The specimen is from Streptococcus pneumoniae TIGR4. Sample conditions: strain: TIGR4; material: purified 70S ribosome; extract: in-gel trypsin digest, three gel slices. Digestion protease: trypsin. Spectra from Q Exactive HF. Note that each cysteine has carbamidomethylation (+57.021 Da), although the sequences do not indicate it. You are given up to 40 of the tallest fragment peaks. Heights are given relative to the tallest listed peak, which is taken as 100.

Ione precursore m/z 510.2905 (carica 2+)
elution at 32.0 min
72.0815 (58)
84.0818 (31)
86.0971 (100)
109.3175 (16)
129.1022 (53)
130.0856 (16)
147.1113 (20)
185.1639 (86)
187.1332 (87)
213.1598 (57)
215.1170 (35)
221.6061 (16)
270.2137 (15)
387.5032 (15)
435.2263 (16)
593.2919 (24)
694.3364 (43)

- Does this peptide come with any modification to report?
  Nope.

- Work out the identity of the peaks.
  y(1)+: 147.1113
y(5)+: 435.2263
y(7)+: 593.2919
y(8)+: 694.3364
b(2)+: 213.1598
y(1)-H2O+: 129.1022
y(1)-NH3+: 130.0856
a(2)+: 185.1639
imm V: 72.0815
imm K-NH3: 84.0818
imm L/I: 86.0971

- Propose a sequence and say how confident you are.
  VLLTGTSGSGK [high]

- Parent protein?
  Drug efflux ABC transporter, ATP-binding/permease protein (SP_1342, A0A0H2UQF5), residues 355 to 365.